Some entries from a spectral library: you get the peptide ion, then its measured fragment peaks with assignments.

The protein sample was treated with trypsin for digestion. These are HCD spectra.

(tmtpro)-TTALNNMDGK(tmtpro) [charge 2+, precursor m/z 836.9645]
110.072 99
175.119 70
230.170 558
232.177 132
233.181 207
272.172 56
299.172 69 internal ALN
305.215 462 whole tag
323.225 56
362.236 66
378.267 83 a1+
388.289 147
406.263 423 b1+
451.320 308 y1+
479.316 60 a2+
489.299 58 b2-H2O+
507.309 334 b2+
508.342 999 y2+
530.326 104
547.371 114
548.373 500
550.353 166 a3+
560.336 86 b3-H2O+
578.347 579 b3+
601.361 87
619.412 119
623.369 313 y3+
663.437 96 a4+
690.443 66
691.432 421 b4+
729.422 125
754.408 194 y4+
800.457 119
805.477 305 b5+
827.957 61 precursor-H2O++
828.452 175 precursor-NH3++
851.425 55 y5-NH3+
868.452 231 y5+
871.496 171
891.521 70 a6+
919.519 240 b6+
965.464 66 y6-NH3+
982.495 295 y6+
984.581 131
1050.558 157 b7+
1055.620 186
1095.582 153 y7+
1126.656 121
1148.552 86 b8-NH3+
1165.586 463 b8+
1166.606 207 y8+
1222.605 67 b9+
1267.668 109 y9+
1368.711 82
1443.754 65
1494.758 86
1495.765 106
1498.772 126
1499.781 131
1511.777 142
1512.780 361
1515.800 254
1516.794 413
1517.803 422
How sure: 0.99

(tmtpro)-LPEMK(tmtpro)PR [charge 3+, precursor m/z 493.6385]
104.053 103 imm. M
110.072 534
112.087 96 imm. R-NH3
115.087 82
136.076 64
140.082 92
145.076 56
148.086 64
148.092 71
150.099 57
158.092 100 y1-NH3+
175.119 287 y1+
212.140 69
219.098 76
227.103 106
230.171 207
232.178 69
233.183 115
235.188 63
255.145 297 y2-NH3+
272.172 283 y2+
276.101 67
305.215 425 whole tag
323.225 269
388.288 224
390.304 282 a1+
418.262 204 y4++
418.299 817 b1+
531.309 512 y6++
532.343 57
587.851 69
590.375 60
604.371 159 b5++
625.373 61
644.395 319 b3+
659.387 144
659.887 352
661.392 572
675.383 85
678.389 77
680.398 84
775.434 59 b4+
790.445 160 internal PEMK(tmtpro)
792.462 69
835.514 108 y4+
901.474 115
904.482 155
905.489 162
1044.583 81 y6-NH3+
1061.610 999 y6+
1147.628 98
1149.634 65
1151.642 78
1156.630 177
1158.629 364
1160.631 155
1162.650 128
1164.651 623
1166.658 392
1168.667 498
1187.628 88
1192.646 159
1194.652 103
1196.658 85
How sure: 0.98

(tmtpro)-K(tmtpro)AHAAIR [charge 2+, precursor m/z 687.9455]
135.302 28
135.307 23
135.413 28
135.419 22
135.525 30
135.531 26
175.119 276 y1+
230.170 117
232.177 24
233.180 44
288.203 21 y2+
305.214 28 whole tag
359.240 43 y3+
430.277 61 y4+
473.310 74
508.829 94 b4++
530.349 21
544.348 152 b5++
567.336 68 y5+
586.893 36
600.890 89 b6++
609.403 30
609.895 30
638.373 87 y6+
657.929 95
678.940 38 precursor-H2O++
679.432 281 precursor-NH3++
737.516 70 b1+
788.487 22
808.553 37 b2+
856.512 22
860.527 22
927.550 23
930.561 22
932.569 24
945.614 38 b3+
1016.652 46 b4+
1039.639 19
1040.634 43
1043.646 45
1045.655 40
1062.665 19
1070.677 45
1087.688 68 b5+
1127.692 20
1142.711 53
1145.720 152
1154.714 29
1157.729 28
1159.735 31
1172.782 23
1196.723 85
1197.722 129
1199.733 59
1200.738 153
1202.740 139
1213.748 426
1214.747 970
1217.758 910
1218.761 911
1219.765 999
1242.743 52
1243.747 56
1245.753 74
How sure: 0.99

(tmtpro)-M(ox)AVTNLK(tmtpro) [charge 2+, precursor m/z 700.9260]
110.072 21
179.170 22
230.170 164
232.177 39
233.180 90
276.216 64
305.214 140 whole tag
360.257 31
388.252 104
388.288 47
405.278 22
431.294 19
433.273 18
451.320 260 y1+
452.250 97 b1+
459.289 124 b2-CH4SO+
495.292 22 a2+
504.347 53
523.288 81 b2+
530.362 44
558.357 154 b3-CH4SO+
564.404 107 y2+
594.361 27 a3+
619.361 16
622.356 83 b3+
633.408 19
647.903 18
655.413 19
659.405 78 b4-CH4SO+
659.921 22
668.926 999 precursor-CH4SO++
678.447 152 y3+
693.414 40
723.402 33 b4+
733.453 20
745.453 16
755.437 16
762.467 27 y4-NH3+
773.448 124 b5-CH4SO+
779.495 206 y4+
787.464 14
837.447 51 b5+
858.540 24
878.565 63 y5+
886.532 108 b6-CH4SO+
904.543 22
947.587 25
949.601 94 y6+
950.528 34 b6+
1032.638 50
1104.673 26
1107.683 47
1158.689 30
1159.683 32
1161.699 17
1162.697 27
1175.710 139
1176.708 272
1179.720 193
1180.723 200
1239.710 33
1240.709 67
1243.720 51
1245.728 44
How sure: 0.99